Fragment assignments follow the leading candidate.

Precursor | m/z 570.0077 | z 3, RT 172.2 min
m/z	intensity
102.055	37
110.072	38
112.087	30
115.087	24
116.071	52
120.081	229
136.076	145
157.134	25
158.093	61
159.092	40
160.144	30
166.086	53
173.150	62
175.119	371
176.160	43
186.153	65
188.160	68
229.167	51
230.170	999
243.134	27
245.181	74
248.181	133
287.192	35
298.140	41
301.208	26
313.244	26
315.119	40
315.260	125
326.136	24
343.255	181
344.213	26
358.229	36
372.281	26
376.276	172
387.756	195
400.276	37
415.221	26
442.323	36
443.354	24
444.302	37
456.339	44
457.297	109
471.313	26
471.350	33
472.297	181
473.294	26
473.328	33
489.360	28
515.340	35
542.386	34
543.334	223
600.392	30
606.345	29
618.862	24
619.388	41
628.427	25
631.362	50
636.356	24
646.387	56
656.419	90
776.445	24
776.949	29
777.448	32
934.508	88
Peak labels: y1 (175.119), y4^2+ (387.756), y8^2+ (618.862), b1 (343.255), b2 (472.297), b3 (543.334), b4 (656.419), b6 (934.508), b7^2+ (646.387), y1-NH3 (158.093), a1 (315.260), a2 (444.302), a3 (515.340), a4 (628.427), internal-K(+229.16)LE (600.392), internal-YDK(+229.16) (636.356), imm(E) (102.055), imm(R-NH3) (112.087), imm(Y) (136.076), whole tag (230.170)
Leading candidate: (+229.16)-LEAIYDK(+229.16)LER
Estimated confidence: almost certain, 99%
PTMs: a TMT 6/10/11-plex tag on the N-terminus and a TMT 6/10/11-plex tag on K7; Formula: C72[13C]8H132N16[15N]2O22; Precursor error: +2.3 ppm; Bond coverage: 7 of 9; Species: Emiliania huxleyi; Order taken from the database: Y5-D6, L8-E9

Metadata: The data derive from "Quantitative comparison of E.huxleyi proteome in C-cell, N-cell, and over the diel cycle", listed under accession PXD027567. The analysed material came from Emiliania huxleyi. The peptides come from proteins digested with trypsin. Spectra were recorded on Q Exactive HF using HCD fragmentation.